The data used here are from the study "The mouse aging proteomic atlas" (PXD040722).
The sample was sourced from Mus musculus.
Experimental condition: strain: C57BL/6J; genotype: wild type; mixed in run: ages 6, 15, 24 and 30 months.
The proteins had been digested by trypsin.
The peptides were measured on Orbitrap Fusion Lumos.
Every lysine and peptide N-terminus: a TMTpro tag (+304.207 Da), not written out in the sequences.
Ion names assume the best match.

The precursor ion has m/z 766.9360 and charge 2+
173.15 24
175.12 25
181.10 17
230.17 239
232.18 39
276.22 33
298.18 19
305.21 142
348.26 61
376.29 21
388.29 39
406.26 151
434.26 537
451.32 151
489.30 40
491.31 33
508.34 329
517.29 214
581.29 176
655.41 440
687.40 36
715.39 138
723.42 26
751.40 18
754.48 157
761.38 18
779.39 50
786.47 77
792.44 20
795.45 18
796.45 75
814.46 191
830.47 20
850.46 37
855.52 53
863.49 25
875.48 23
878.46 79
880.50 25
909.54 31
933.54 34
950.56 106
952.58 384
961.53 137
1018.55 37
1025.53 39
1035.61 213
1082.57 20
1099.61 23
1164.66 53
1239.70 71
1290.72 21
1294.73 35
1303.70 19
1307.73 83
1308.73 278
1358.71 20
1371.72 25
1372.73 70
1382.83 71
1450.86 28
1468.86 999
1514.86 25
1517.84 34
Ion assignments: 298.18 internal PTV, 305.21 tag ion, 406.26 a1, 434.26 b1, 451.32 y1, 491.31 y2-NH3, 508.34 y2, 517.29 b2-CH4SO, 581.29 b2, 655.41 y3, 715.39 b4-CH4SO, 751.40 a4, 754.48 y4, 761.38 b4-H2O, 779.39 b4, 814.46 b5-CH4SO, 850.46 a5, 855.52 y5, 878.46 b5, 952.58 y6, 961.53 b6-CH4SO, 1018.55 b7-CH4SO, 1025.53 b6, 1035.61 y7-CH4SO, 1099.61 y7
Call: EM(ox)PTVFGK, very high, 99%
Monoisotopic mass: 1531.8565 Da | Matched intensity: 56% | Bond coverage: 7 of 7 | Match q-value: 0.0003 | Organism: Mus musculus | Order not shown by the fragments: none